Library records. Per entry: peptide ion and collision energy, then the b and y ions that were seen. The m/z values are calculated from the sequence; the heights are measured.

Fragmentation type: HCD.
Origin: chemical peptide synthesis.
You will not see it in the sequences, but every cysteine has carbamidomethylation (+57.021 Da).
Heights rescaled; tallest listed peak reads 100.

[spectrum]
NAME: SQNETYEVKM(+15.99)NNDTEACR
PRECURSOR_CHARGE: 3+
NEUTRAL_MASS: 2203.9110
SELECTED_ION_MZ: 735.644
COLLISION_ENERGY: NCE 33
|n|Product m/z|rel. int.|Annotation|
|---:|---:|---:|---:|
|1|175.119|20|y1+|
|2|216.098|100|b2+|
|3|330.141|22|b3+|
|4|335.150|16|y2+|
|5|406.187|31|y3+|
|6|535.229|22|y4+|
|7|627.764|35|y10++|
|8|636.277|63|y5+|
|9|677.298|33|y11++|
|10|723.294|9|b6+|
|11|741.819|9|y12++|
|12|751.304|21|y6+|
|13|823.351|14|y13++|
|14|865.347|27|y7+|
|15|873.875|20|y14++|
|16|979.390|66|y8+|
|17|995.417|40|y16++|
|18|1126.425|35|y9+|
|19|1254.520|27|y10+|

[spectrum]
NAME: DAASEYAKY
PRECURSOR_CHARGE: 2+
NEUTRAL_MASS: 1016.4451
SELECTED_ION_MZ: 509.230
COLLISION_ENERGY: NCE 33
|n|Product m/z|rel. int.|Annotation|
|---:|---:|---:|---:|
|1|182.081|19|y1+|
|2|187.071|100|b2+|
|3|258.108|18|b3+|
|4|310.176|45|y2+|
|5|345.140|3|b4+|
|6|381.213|21|y3+|
|7|474.183|1|b5+|
|8|544.277|24|y4+|
|9|637.246|1|b6+|
|10|673.319|13|y5+|
|11|760.351|37|y6+|
|12|831.388|35|y7+|
|13|902.425|1|y8+|

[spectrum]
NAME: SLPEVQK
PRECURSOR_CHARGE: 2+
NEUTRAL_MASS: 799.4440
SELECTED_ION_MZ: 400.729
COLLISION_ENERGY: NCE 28
|n|Product m/z|rel. int.|Annotation|
|---:|---:|---:|---:|
|1|147.113|3|y1+|
|2|201.123|20|b2+|
|3|275.171|6|y2+|
|4|300.671|100|y5++|
|5|374.240|12|y3+|
|6|503.282|7|y4+|
|7|600.335|99|y5+|

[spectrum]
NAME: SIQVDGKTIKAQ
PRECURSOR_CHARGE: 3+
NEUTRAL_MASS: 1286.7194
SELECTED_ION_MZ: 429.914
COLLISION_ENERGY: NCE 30
|n|Product m/z|rel. int.|Annotation|
|---:|---:|---:|---:|
|1|147.076|100|y1+|
|2|201.123|63|b2+|
|3|218.114|66|y2+|
|4|329.182|13|b3+|
|5|344.721|5|y6++|
|6|346.208|55|y3+|
|7|373.232|50|y7++|
|8|430.745|50|y8++|
|9|459.293|29|y4+|
|10|471.766|11|b9++|
|11|480.280|58|y9++|
|12|544.309|84|y10++|
|13|560.340|63|y5+|
|14|571.332|5|b11++|
|15|600.851|5|y11++|
|16|688.435|5|y6+|
|17|745.457|18|y7+|
|18|860.484|53|y8+|
|19|942.525|3|b9+|
|20|959.552|8|y9+|

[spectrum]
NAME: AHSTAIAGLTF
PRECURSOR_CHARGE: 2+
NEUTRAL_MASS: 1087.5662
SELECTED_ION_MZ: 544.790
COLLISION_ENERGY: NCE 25
|n|Product m/z|rel. int.|Annotation|
|---:|---:|---:|---:|
|1|166.086|39|y1+|
|2|209.103|12|b2+|
|3|267.134|100|y2+|
|4|296.135|3|b3+|
|5|326.674|2|b7++|
|6|355.185|15|b8++|
|7|380.218|2|y3+|
|8|397.183|1|b4+|
|9|411.727|18|b9++|
|10|437.239|1|y4+|
|11|462.251|47|b10++|
|12|468.220|9|b5+|
|13|508.277|4|y5+|
|14|509.272|1|y10++|
|15|581.304|23|b6+|
|16|652.341|21|b7+|
|17|709.363|75|b8+|
|18|822.447|91|b9+|
|19|923.495|19|b10+|

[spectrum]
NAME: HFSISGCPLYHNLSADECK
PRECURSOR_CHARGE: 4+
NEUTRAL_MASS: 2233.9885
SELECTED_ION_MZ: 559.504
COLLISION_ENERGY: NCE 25
|n|Product m/z|rel. int.|Annotation|
|---:|---:|---:|---:|
|1|147.113|2|y1+|
|2|285.135|2|b2+|
|3|307.143|3|y2+|
|4|315.156|2|b6++|
|5|372.167|2|b3+|
|6|395.171|2|b7++|
|7|436.186|2|y3+|
|8|482.894|19|y12+++|
|9|485.251|8|b4+|
|10|536.238|2|y13+++|
|11|537.238|2|y9++|
|12|551.213|3|y4+|
|13|572.283|13|b5+|
|14|618.769|8|y10++|
|15|622.250|5|y5+|
|16|629.304|14|b6+|
|17|675.311|4|y11++|
|18|707.322|3|b12++|
|19|709.282|5|y6+|
|20|723.838|100|y12++|
|21|789.335|8|b7+|
|22|803.853|2|y13++|
|23|832.364|3|y14++|
|24|936.409|3|y8+|
|25|1073.468|3|y9+|
|26|1236.531|2|y10+|

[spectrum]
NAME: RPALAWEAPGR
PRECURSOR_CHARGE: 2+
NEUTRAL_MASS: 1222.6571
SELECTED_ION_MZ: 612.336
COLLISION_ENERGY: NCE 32
|n|Product m/z|rel. int.|Annotation|
|---:|---:|---:|---:|
|1|175.119|34|y1+|
|2|232.140|3|y2+|
|3|254.161|5|b2+|
|4|329.193|20|y3+|
|5|348.203|2|b6++|
|6|400.230|95|y4+|
|7|412.724|5|b7++|
|8|438.282|4|b4+|
|9|448.243|3|b8++|
|10|509.319|8|b5+|
|11|525.280|3|b10++|
|12|529.273|8|y5+|
|13|534.285|9|y10++|
|14|695.399|9|b6+|
|15|715.352|13|y6+|
|16|786.389|17|y7+|
|17|824.441|80|b7+|
|18|895.478|60|b8+|
|19|899.473|12|y8+|
|20|970.510|13|y9+|
|21|1049.553|21|b10+|
|22|1067.563|100|y10+|

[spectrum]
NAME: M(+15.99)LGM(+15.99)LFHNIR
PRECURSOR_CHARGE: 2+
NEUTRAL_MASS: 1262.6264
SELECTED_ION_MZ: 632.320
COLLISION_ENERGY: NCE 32
|n|Product m/z|rel. int.|Annotation|
|---:|---:|---:|---:|
|1|175.119|30|y1+|
|2|261.127|51|b2+|
|3|288.203|15|y2+|
|4|318.148|32|b3+|
|5|343.690|5|y5++|
|6|400.232|10|y6++|
|7|402.246|44|y3+|
|8|465.184|16|b4+|
|9|473.750|10|y7++|
|10|502.261|40|y8++|
|11|539.305|98|y4+|
|12|558.803|20|y9++|
|13|686.373|100|y5+|
|14|799.457|67|y6+|
|15|862.395|2|b7+|
|16|946.493|15|y7+|
|17|976.438|2|b8+|
|18|1003.514|59|y8+|
|19|1116.598|7|y9+|

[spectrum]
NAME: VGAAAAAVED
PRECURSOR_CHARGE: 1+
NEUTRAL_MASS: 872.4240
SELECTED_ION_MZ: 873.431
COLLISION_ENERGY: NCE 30
|n|Product m/z|rel. int.|Annotation|
|---:|---:|---:|---:|
|1|157.097|1|b2+|
|2|228.134|9|b3+|
|3|263.087|9|y2+|
|4|299.171|19|b4+|
|5|362.156|5|y3+|
|6|370.208|37|b5+|
|7|433.193|3|y4+|
|8|441.246|77|b6+|
|9|504.230|3|y5+|
|10|512.283|100|b7+|
|11|575.267|2|y6+|
|12|611.351|18|b8+|
|13|740.394|3|b9+|

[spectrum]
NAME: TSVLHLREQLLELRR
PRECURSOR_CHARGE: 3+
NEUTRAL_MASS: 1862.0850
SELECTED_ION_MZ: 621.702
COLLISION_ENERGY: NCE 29
|n|Product m/z|rel. int.|Annotation|
|---:|---:|---:|---:|
|1|175.119|100|y1+|
|2|189.087|34|b2+|
|3|222.656|40|y3++|
|4|287.177|2|y4++|
|5|288.155|28|b3+|
|6|331.220|4|y2+|
|7|343.719|9|y5++|
|8|400.261|6|y6++|
|9|401.239|6|b4+|
|10|404.245|4|b7++|
|11|444.304|9|y3+|
|12|464.290|26|y7++|
|13|468.767|4|b8++|
|14|528.812|8|y8++|
|15|532.796|34|b9++|
|16|538.298|11|b5+|
|17|573.347|17|y4+|
|18|589.338|25|b10++|
|19|606.862|19|y9++|
|20|645.880|11|b11++|
|21|651.382|6|b6+|
|22|663.404|42|y10++|
|23|686.431|15|y5+|
|24|731.934|77|y11++|
|25|788.476|55|y12++|
|26|799.515|4|y6+|
|27|807.484|2|b7+|
|28|838.010|25|y13++|
|29|844.994|49|b14++|
|30|881.526|9|y14++|
|31|936.526|8|b8+|
|32|1064.585|2|b9+|
|33|1177.669|2|b10+|
|34|1419.795|8|b12+|

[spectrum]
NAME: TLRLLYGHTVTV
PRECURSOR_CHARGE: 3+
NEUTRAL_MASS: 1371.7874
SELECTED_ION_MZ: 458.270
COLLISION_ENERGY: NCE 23
|n|Product m/z|rel. int.|Annotation|
|---:|---:|---:|---:|
|1|118.086|38|y1+|
|2|215.139|2|b2+|
|3|219.134|23|y2+|
|4|299.208|3|b5++|
|5|371.240|1|b3+|
|6|388.701|1|y7++|
|7|419.250|6|y4+|
|8|477.780|14|b8++|
|9|484.324|4|b4+|
|10|528.303|54|b9++|
|11|577.838|50|b10++|
|12|579.835|4|y10++|
|13|597.408|7|b5+|
|14|613.330|4|y6+|
|15|628.362|100|b11++|
|16|636.377|2|y11++|
|17|760.472|3|b6+|
|18|776.394|6|y7+|
|19|817.493|3|b7+|
|20|954.552|3|b8+|

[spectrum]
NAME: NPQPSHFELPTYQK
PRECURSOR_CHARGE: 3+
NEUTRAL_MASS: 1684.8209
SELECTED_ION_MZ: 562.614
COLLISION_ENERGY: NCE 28
|n|Product m/z|rel. int.|Annotation|
|---:|---:|---:|---:|
|1|147.113|9|y1+|
|2|212.103|6|b2+|
|3|275.171|6|y2+|
|4|318.671|24|y5++|
|5|331.156|2|b6++|
|6|340.162|12|b3+|
|7|375.213|3|y6++|
|8|404.690|1|b7++|
|9|438.235|6|y3+|
|10|469.212|10|b8++|
|11|513.269|3|y8++|
|12|525.754|1|b9++|
|13|539.282|7|y4+|
|14|581.798|14|y9++|
|15|625.314|9|y10++|
|16|636.335|61|y5+|
|17|661.305|3|b6+|
|18|673.841|100|y11++|
|19|737.870|4|y12++|
|20|749.419|17|y6+|
|21|786.396|7|y13++|
|22|878.462|13|y7+|
|23|937.416|3|b8+|
|24|1025.530|12|y8+|
|25|1050.500|2|b9+|

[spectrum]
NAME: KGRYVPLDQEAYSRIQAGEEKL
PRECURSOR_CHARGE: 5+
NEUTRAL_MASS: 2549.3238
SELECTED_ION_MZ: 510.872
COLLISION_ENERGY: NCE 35
|n|Product m/z|rel. int.|Annotation|
|---:|---:|---:|---:|
|1|132.102|27|y1+|
|2|260.197|35|y2+|
|3|302.682|22|b5++|
|4|351.208|38|b6++|
|5|389.239|12|y3+|
|6|407.750|48|b7++|
|7|431.898|2|y11+++|
|8|465.264|100|b8++|
|9|505.288|8|b4+|
|10|522.296|3|y9++|
|11|529.293|62|b9++|
|12|555.290|3|b14+++|
|13|565.812|42|y10++|
|14|575.304|12|y5+|
|15|593.814|32|b10++|
|16|604.357|42|b5+|
|17|617.315|3|y16+++|
|18|629.333|8|b11++|
|19|646.341|13|y6+|
|20|647.344|72|y11++|
|21|682.862|33|y12++|
|22|747.383|7|y13++|
|23|814.493|8|b7+|
|24|887.483|2|y8+|
|25|929.520|12|b8+|

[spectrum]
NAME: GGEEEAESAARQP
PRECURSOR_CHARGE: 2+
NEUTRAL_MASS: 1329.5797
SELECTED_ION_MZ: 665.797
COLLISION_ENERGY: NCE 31
|n|Product m/z|rel. int.|Annotation|
|---:|---:|---:|---:|
|1|115.050|19|b2+|
|2|116.071|25|y1+|
|3|244.093|34|b3+|
|4|373.135|21|b4+|
|5|400.230|29|y3+|
|6|471.267|43|y4+|
|7|502.178|8|b5+|
|8|542.305|40|y5+|
|9|544.236|7|b11++|
|10|573.215|15|b6+|
|11|629.337|100|y6+|
|12|702.258|8|b7+|
|13|758.379|90|y7+|
|14|829.416|100|y8+|
|15|958.459|67|y9+|
|16|1087.465|41|b11+|
|17|1215.524|18|b12+|
|18|1216.544|9|y11+|